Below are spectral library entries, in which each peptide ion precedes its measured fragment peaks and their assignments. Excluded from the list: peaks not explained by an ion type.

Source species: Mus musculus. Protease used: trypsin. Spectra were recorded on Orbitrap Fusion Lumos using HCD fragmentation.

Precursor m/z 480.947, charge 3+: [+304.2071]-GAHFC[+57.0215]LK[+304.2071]
<peaks>
	mz 110.071 I 87 ann immonium H
	mz 120.081 I 48 ann immonium F
	mz 285.135 I 4 ann HF internal
	mz 285.670 I 60 ann b3(2+)
	mz 305.214 I 24 ann whole tag
	mz 308.106 I 6 ann FC[+57.0215] internal
	mz 359.204 I 12 ann b4(2+)
	mz 362.236 I 15 ann b1
	mz 405.279 I 21 ann a2
	mz 433.273 I 100 ann b2
	mz 439.220 I 12 ann b5(2+)
	mz 451.320 I 69 ann y1
	mz 542.338 I 22 ann a3
	mz 552.320 I 10 ann b3-H2O
	mz 564.405 I 38 ann y2
	mz 570.333 I 54 ann b3
	mz 689.406 I 4 ann a4
	mz 717.400 I 6 ann b4
	mz 724.435 I 31 ann y3
	mz 871.506 I 12 ann y4
</peaks>
How sure: 99%

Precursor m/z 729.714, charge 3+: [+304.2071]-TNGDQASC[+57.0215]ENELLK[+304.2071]
<peaks>
	mz 102.055 I 4 ann immonium E
	mz 216.098 I 3 ann DQ-CO internal
	mz 244.093 I 13 ann DQ internal
	mz 248.070 I 8 ann SC[+57.0215] internal
	mz 290.080 I 7 ann C[+57.0215]E internal
	mz 305.215 I 13 ann whole tag
	mz 355.124 I 4 ann ENE-H2O internal
	mz 357.176 I 3 ann NEL internal
	mz 373.135 I 6 ann ENE internal
	mz 377.112 I 5 ann SC[+57.0215]E internal
	mz 404.124 I 7 ann C[+57.0215]EN internal
	mz 406.262 I 10 ann b1
	mz 451.320 I 100 ann y1
	mz 520.305 I 8 ann b2
	mz 533.166 I 5 ann C[+57.0215]ENE internal
	mz 564.405 I 82 ann y2
	mz 577.329 I 7 ann b3
	mz 677.489 I 29 ann y3
	mz 692.355 I 34 ann b4
	mz 788.515 I 3 ann y4-H2O
	mz 806.535 I 8 ann y4
	mz 820.413 I 36 ann b5
	mz 863.453 I 6 ann a6
	mz 874.430 I 3 ann b6-NH3
	mz 891.447 I 32 ann b6
	mz 920.578 I 5 ann y5
	mz 960.469 I 13 ann b7-H2O
	mz 978.482 I 21 ann b7
	mz 1110.513 I 3 ann a8
	mz 1120.498 I 3 ann b8-H2O
	mz 1138.510 I 7 ann b8
	mz 1267.553 I 6 ann b9
</peaks>
How sure: 99%